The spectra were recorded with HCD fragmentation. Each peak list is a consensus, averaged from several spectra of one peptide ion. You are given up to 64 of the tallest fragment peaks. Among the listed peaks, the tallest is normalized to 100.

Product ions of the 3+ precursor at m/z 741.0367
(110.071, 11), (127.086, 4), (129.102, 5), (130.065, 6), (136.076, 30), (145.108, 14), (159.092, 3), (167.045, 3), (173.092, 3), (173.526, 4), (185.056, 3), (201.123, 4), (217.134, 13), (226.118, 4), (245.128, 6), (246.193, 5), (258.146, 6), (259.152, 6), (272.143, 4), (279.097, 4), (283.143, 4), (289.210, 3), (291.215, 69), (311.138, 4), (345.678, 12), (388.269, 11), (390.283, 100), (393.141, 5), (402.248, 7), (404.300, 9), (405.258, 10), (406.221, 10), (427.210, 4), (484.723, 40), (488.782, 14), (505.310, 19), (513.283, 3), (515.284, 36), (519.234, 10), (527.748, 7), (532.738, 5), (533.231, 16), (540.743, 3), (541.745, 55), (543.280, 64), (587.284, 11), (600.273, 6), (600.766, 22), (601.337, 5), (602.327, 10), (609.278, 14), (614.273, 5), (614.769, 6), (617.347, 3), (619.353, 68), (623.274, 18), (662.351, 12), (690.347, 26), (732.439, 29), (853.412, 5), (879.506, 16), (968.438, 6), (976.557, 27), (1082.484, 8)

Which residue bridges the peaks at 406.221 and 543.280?
Taking the difference yields 137.059, in agreement with histidine (H), residue mass 137.059.

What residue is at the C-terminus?
That is lysine (K).

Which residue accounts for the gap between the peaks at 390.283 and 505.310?
The gap equals 115.027 and corresponds to aspartate (D), which has a residue mass of 115.027.

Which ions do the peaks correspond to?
{"y1 +K[iTRAQ4plex]": 291.215, "y2 +V": 390.283, "y3 +D": 505.310, "y4 +N": 619.353, "y5 +I": 732.439, "y6 +F": 879.506, "y7 +P": 976.557, "y7^2": 488.782, "b1 +[iTRAQ4plex]-N": 259.152, "b2 +F": 406.221, "b3 +H": 543.280, "b3^2": 272.143, "b4 +F": 690.347, "b4^2": 345.678, "b5 +Y": 853.412, "b5^2": 427.210, "b6 +D": 968.438, "b6^2": 484.723, "b7 +N": 1082.484, "b7^2": 541.745, "b8^2 +Y": 623.274, "y4-H2O": 601.337, "y4-NH3": 602.327, "b7-H2O^2": 532.738, "b7-NH3^2": 533.231, "b8-H2O^2": 614.273, "b8-NH3^2": 614.769, "a3": 515.284, "a4": 662.351, "internal PF-CO": 217.134, "internal PF": 245.128, "internal YD": 279.097, "internal FY-CO": 283.143, "internal FY": 311.138, "internal YDN": 393.141, "internal PFIND": 587.284, "immonium H": 110.071, "immonium Y": 136.076, "tag ion": 145.108}

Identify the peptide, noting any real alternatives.
[iTRAQ4plex]-NFHFYDNYPFINDVK[iTRAQ4plex]
ID confidence: 0.99

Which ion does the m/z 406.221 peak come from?
m/z 406.221, ion b2, the first 2 residues (NF), charge 1+.

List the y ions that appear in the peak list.
y1, y2, y3, y4, y5, y6 and y7.

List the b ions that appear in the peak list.
b1, b2, b3, b4, b5, b6, b7 and b8.